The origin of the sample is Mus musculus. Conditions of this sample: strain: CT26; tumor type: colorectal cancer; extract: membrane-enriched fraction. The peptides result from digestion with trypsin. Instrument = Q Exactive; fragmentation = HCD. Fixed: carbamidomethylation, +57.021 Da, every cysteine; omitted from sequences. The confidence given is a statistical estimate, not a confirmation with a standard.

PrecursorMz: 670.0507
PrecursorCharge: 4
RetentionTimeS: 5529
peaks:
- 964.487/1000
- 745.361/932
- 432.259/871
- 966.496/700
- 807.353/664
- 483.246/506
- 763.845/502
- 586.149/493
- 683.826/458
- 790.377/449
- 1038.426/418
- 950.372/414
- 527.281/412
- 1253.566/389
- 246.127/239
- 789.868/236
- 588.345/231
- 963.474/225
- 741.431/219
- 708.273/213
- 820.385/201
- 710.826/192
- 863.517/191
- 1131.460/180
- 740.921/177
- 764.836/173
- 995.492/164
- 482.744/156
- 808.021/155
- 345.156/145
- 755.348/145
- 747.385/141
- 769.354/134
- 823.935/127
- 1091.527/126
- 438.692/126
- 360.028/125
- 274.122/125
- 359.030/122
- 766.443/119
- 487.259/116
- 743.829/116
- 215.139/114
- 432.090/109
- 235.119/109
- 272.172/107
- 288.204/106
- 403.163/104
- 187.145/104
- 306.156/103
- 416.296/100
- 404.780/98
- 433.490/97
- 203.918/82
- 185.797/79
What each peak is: 288.204 = y_2; 416.296 = y_3; 588.345 = y_5; 995.492 = y_8; 1253.566 = y_10; 683.826 = y_11²⁺; 763.845 = y_12²⁺; 820.385 = y_13²⁺; 708.273 = b_6; 807.353 = b_7; 1038.426 = b_9; 1131.460 = b_19²⁺; 950.372 = b_8-NH3; 403.163 = int(CLE)
Peptide candidates: {"KGDEYDVCAICLEEYEDGDKLR": "90%"}
Calculated mass: 2676.1683 Da | Explained intensity: 29% | Protein: E3 ubiquitin-protein ligase RNF13 (Rnf13, O54965) | Position in protein: 233-254 | Residues the ladder does not order: K1-D6, C8-A9, Y15-D17, G18-D19, L21-R22